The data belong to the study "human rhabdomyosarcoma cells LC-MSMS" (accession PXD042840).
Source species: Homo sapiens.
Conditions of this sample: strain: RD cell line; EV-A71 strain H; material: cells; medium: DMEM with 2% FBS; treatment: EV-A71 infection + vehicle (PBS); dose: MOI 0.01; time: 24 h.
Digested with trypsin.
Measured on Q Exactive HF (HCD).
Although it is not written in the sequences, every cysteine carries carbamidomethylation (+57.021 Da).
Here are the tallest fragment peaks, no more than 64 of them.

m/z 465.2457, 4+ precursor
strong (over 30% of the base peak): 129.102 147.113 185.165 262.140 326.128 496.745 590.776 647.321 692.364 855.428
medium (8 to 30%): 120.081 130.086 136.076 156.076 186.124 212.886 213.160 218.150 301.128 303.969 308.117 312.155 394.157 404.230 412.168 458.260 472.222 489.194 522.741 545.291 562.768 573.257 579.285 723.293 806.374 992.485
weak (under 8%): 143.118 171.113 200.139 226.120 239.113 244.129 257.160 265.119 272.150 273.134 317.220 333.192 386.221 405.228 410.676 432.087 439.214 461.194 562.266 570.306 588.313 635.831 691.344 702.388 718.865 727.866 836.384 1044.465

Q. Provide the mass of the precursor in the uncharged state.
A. Computed: 1856.954 Da. Method: (m/z − 1.00728) × 4.

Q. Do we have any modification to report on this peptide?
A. Yes, it bears deamidation on N11.

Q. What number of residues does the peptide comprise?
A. 17 residues long.

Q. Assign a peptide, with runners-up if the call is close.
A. AGKFPSLLTHN(+0.98)ENMVAK, highly likely; AGKFPSLLTHNEN(+0.98)MVAK, less likely

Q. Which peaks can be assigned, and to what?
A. 147.113 -> y1+; 218.150 -> y2+; 317.220 -> y3+; 691.344 -> y6+; 806.374 -> y7+; 472.222 -> y8++; 1044.465 -> y9+; 522.741 -> y9++; 579.285 -> y10++; 635.831 -> y11++; 727.866 -> y13++; 257.160 -> b3+; 404.230 -> b4+; 588.313 -> b6+; 458.260 -> b9++; 129.102 -> y1-H2O+; 130.086 -> y1-NH3+; 200.139 -> y2-H2O+; 718.865 -> y13-H2O++; 120.081 -> b3-H2O++; 386.221 -> b4-H2O+; 570.306 -> b6-H2O+; 333.192 -> int GKF

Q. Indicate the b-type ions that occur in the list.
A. b3, b4, b6 and b9.

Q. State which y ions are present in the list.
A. y1, y2, y3, y6, y7, y8, y9, y10, y11 and y13.

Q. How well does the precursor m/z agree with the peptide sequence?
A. From the calculated m/z, 465.2436, an error of +4.4 ppm follows.

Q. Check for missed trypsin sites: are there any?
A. 1 in total, after K3.